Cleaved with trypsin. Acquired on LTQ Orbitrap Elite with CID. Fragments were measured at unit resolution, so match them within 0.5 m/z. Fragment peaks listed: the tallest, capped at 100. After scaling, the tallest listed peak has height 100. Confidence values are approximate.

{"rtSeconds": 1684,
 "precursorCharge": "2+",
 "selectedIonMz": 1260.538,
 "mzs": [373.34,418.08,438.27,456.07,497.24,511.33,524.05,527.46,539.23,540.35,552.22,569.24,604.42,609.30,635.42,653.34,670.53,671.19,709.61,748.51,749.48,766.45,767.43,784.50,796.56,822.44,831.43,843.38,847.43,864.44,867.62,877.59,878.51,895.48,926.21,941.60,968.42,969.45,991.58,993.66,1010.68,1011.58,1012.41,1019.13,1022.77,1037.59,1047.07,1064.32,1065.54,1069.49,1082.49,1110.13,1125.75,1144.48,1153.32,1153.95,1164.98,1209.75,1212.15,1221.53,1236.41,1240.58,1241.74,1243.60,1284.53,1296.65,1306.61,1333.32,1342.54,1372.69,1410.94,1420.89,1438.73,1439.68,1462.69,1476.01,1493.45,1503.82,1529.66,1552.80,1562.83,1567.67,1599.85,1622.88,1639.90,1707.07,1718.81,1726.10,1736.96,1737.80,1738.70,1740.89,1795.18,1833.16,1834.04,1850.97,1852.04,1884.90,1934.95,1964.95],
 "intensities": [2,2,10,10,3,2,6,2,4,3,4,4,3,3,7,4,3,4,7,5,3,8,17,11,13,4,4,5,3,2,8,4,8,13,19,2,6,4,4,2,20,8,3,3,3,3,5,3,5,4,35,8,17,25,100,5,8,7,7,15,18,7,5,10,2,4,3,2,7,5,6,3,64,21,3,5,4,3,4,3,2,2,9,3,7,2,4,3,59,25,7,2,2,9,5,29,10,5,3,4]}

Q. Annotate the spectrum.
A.
- y22²⁺, 1153.32
- y14, 1438.73
- y17, 1736.96
- b10, 1082.49
- y18, 1850.97
- y17 M+1, 1737.80
- y14 M+1, 1439.68
- y10, 1010.68
- y18²⁺, 926.21
- b7-NH3, 767.43
- y11, 1125.75
- y8, 796.56
- y9, 895.48
- b7, 784.50
- y18 M+1, 1852.04
- y9-NH3, 878.51
- y10 M+1, 1011.58
- b7-H2O, 766.45
- y7, 709.61
- y16, 1639.90
- y12, 1240.58
- b10-NH3, 1065.54
- y12 M+1, 1241.74
- b6-NH3, 653.34
- y17-H2O, 1718.81
- y9-H2O, 877.59
- b6, 670.53
- y15, 1552.80
- y14-H2O, 1420.89
- y6-H2O, 604.42
- y16-NH3, 1622.88
- y10-NH3, 993.66
- y3-H2O, 373.34
- b8-NH3, 864.44

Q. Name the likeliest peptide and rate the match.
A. TNPEDINPSNPTDDDVSSGSSSER (prob. 0.99)

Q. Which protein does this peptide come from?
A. CD44 antigen (CD44, Q28284), residues 156 to 179.